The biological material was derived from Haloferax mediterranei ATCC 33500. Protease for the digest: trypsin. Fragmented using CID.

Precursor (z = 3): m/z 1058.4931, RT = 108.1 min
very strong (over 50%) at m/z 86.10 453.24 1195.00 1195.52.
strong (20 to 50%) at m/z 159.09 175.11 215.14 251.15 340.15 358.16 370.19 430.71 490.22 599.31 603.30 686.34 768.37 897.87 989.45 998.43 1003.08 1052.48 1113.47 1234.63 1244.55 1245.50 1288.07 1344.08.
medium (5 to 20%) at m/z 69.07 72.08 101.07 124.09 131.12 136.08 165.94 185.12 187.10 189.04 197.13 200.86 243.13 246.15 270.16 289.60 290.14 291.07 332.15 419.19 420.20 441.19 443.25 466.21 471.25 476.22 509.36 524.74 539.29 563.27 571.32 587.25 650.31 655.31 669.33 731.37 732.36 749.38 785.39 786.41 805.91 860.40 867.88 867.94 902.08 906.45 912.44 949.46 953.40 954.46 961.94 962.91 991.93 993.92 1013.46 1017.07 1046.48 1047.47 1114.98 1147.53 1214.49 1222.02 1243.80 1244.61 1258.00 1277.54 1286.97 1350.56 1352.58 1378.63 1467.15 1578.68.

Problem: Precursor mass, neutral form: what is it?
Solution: 3172.457 Da, calculated as (m/z − 1.00728) × 3.

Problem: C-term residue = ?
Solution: R (arginine).

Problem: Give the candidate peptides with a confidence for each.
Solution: EIDLQSVYDDYVRDWETGEEGALAEDR
How sure: 90%

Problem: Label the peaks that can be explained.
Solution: 86.10 (immonium L/I) | 1195.00 (y_20^2) | 453.24 (b_4-H2O) | 340.15 (b_3-H2O) | 1288.07 (y_22^2) | 215.14 (a_2) | 1113.47 (y_19^2) | 358.16 (b_3) | 1052.48 (precursor-H2O^3) | 989.45 (y_9) | 1244.55 (y_21^2) | 159.09 (immonium W) | 599.31 (b_5) | 430.71 (y_8^2) | 686.34 (b_6) | 768.37 (b_7-NH3) | 490.22 (y_4) | 603.30 (y_5) | 136.08 (immonium Y) | 72.08 (immonium V) | 419.19 (y_3) | 1047.47 (y_18-NH3^2) | 471.25 (b_4) | 731.37 (y_7) | 243.13 (b_2) | 1222.02 (b_20^2) | 587.25 (internal-RDWE) | 101.07 (immonium Q) | 785.39 (b_7) | 1046.48 (y_10) | 443.25 (a_4) | 860.40 (y_8) | 1277.54 (b_22-NH3^2) | 1147.53 (y_11)